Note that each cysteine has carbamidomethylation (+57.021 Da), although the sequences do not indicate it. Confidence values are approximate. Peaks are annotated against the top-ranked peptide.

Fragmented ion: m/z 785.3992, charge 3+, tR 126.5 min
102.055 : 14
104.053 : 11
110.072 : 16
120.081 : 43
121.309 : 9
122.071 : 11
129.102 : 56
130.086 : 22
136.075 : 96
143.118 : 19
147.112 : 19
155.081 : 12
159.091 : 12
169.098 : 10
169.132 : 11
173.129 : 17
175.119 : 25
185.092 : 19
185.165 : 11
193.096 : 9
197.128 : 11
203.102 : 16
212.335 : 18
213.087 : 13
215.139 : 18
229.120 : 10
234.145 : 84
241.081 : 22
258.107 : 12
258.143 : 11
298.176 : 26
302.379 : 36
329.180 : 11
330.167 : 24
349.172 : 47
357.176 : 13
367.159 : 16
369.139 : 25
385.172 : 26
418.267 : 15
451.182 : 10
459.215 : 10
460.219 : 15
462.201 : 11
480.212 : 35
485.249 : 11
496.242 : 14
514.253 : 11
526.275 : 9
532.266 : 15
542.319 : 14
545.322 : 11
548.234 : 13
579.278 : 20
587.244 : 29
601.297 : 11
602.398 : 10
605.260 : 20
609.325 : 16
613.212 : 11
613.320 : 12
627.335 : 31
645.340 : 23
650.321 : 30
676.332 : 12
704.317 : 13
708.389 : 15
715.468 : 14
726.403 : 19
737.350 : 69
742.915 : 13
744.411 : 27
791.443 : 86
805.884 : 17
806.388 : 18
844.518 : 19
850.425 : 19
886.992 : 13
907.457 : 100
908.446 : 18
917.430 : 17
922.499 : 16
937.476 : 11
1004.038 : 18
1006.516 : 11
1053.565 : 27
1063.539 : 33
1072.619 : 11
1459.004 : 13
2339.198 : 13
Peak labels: 147.112 = y1; 234.145 = y2; 349.172 = y3; 480.212 = y4; 579.278 = y5; 650.321 = y6; 737.350 = y7; 850.425 = y8; 907.457 = y9; 1006.516 = y10; 1063.539 = y11; 805.884 = y16^2; 203.102 = b2; 532.266 = b5; 645.340 = b6; 744.411 = b7; 129.102 = y1-H2O; 130.086 = y1-NH3; 462.201 = y4-H2O; 185.092 = b2-H2O; 298.176 = b3-H2O; 514.253 = b5-H2O; 627.335 = b6-H2O; 726.403 = b7-H2O; 155.081 = int PG; 169.132 = int VP-CO; 197.128 = int VP; 215.139 = int TL; 229.120 = int DL; 258.143 = int GIS; 329.180 = int GISA; 330.167 = int LTD; 385.172 = int PGTE; 451.182 = int GTEY; 548.234 = int PGTEY; 605.260 = int PGTEYG; 102.055 = Imm-E; 104.053 = Imm-M; 136.075 = Imm-Y; 806.388 = y16^2 iso1; 908.446 = y9 iso1
Proposed peptide: TTLTDLVPGTEYGVGISAVMN[Deamidated]SK
Chance of being right: 0.99
Mods: deamidation on N21
Formula: C102H168N24O37S
Precursor mass error: +1.5 ppm
Intensity explained: 57%
Stretches of unproven order: L3-D5, P8-Y12

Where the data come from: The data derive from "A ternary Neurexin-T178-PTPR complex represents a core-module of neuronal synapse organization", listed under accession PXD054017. The study covers Mus musculus and Rattus norvegicus. Experimental condition: material: brain membrane fraction; treatment: none (input membranes); method: Q Exactive HF-X, HCD top25. The proteins underwent trypsin digestion. Fragmented by HCD.